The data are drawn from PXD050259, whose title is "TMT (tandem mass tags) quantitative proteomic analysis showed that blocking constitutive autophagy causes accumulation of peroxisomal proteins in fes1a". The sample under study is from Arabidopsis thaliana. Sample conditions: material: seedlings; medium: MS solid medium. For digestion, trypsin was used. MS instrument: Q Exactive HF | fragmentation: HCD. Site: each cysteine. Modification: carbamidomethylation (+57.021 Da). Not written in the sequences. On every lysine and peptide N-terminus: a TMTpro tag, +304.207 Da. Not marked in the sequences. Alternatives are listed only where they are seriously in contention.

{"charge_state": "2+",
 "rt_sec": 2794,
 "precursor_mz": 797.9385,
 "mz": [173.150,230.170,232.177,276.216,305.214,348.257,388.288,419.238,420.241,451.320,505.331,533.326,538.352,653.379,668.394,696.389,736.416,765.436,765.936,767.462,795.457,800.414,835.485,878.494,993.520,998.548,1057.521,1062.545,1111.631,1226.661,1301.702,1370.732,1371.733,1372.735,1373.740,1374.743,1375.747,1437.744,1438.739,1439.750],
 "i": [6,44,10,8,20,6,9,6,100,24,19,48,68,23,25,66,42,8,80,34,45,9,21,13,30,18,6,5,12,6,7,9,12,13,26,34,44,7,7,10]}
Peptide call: DIYVM[+15.9949]DSK
Estimated confidence: firm
PTMs: oxidation on M5
Elemental formula: C58[13C]14H117N11[15N]4O22S
Calculated monoisotopic mass: 1593.8569 Da
Intensity explained: 72%
Backbone bonds with an ion: 7 of 7
Residues whose order the peaks leave open: none
Marked peaks:
305.214	whole tag
420.241	b1
451.320	y1
505.331	a2
533.326	b2
538.352	y2
653.379	y3
668.394	a3
696.389	b3
736.416	y4-64
765.936	parent-64(2+)
767.462	a4
795.457	b4
800.414	y4
835.485	y5-64
878.494	b5-64
993.520	b6-64
998.548	y6-64
1057.521	b6
1062.545	y6
1111.631	y7-64